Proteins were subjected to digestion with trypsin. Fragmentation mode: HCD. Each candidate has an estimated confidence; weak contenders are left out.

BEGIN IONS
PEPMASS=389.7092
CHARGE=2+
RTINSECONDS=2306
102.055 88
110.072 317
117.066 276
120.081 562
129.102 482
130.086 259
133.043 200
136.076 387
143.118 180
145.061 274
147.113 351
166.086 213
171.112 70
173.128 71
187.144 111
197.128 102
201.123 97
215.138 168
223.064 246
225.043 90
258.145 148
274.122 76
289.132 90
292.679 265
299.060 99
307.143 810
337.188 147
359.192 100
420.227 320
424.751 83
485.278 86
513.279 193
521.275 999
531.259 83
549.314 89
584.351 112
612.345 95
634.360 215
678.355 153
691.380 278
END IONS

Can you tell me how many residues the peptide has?
The peptide has 7 residues.

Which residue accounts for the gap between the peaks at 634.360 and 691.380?
The difference is 57.020, which corresponds to glycine (G), residue mass 57.021.

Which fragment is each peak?
y1	147.113
y2	307.143
y3	420.227
y4	521.275
y5	634.360
y6	691.380
b2	145.061
b3	258.145
b4	359.192
y1-H2O	129.102
y1-NH3	130.086
y2-H2O	289.132
y6-H2O 2+	337.188
a2	117.066
GL-CO internal	143.118
GL internal	171.112
LT-CO internal	187.144
LT-H2O internal	197.128
LT internal	215.138
LC[Carbamidomethyl] internal	274.122
imm(C(cam))	133.043

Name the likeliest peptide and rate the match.
SGLTLC[Carbamidomethyl]K
Probability: 99%
Alternatives: none in contention

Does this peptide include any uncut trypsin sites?
None present.

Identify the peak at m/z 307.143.
The ion y2 gives the peak at m/z 307.143; it corresponds to the last 2 residues (CK), charge 1+.

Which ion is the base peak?
mz=521.275; ion=y4; description=the last 4 residues (TLCK), charge 1+